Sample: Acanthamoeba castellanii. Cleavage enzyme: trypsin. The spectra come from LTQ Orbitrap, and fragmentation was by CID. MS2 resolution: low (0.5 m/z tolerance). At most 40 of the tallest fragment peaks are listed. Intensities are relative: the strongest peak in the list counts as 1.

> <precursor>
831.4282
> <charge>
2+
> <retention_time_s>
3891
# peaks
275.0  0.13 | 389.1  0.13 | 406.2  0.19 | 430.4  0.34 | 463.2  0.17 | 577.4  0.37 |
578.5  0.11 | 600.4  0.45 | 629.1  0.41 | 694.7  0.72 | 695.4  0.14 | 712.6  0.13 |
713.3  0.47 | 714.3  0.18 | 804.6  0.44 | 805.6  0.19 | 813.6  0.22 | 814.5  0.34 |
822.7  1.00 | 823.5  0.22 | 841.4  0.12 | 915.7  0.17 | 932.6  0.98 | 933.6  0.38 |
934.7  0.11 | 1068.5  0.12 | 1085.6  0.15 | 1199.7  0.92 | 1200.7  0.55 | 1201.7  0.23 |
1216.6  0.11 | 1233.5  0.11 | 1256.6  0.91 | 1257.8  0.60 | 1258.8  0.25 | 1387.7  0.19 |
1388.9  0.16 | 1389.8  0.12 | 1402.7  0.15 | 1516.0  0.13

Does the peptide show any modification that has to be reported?
Yes, the peptide has carbamidomethylation on C1.

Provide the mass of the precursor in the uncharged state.
1660.842 Da, found by subtracting 1.00728 from the m/z and multiplying the difference by 2.

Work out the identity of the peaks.
- y4, 430.4
- y5 +F, 577.4
- y7 +NL, 804.6
- y8 +Q, 932.6
- y11 +PGI, 1199.7
- y11++, 600.4
- y12 +G, 1256.6
- y12++, 629.1
- y13 +M, 1387.7
- y13++, 694.7
- b2 +C[Carbamidomethyl]N, 275.0
- b3 +M, 406.2
- b4 +G, 463.2
- b10, 1085.6
- b13 +FGL, 1402.7
- b3-NH3, 389.1
- b7-NH3, 713.3
- b8-NH3, 841.4
- b10-NH3, 1068.5
- precursor-H2O++, 822.7
- y5 M+1, 578.5
- b7-NH3 M+1, 714.3
- y7 M+1, 805.6
- y8 M+1, 933.6
- y11 M+1, 1200.7
- y12 M+1, 1257.8
- y13 M+1, 1388.9

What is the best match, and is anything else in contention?
C[Carbamidomethyl]NMGPGIQNLFGLLK (almost certain)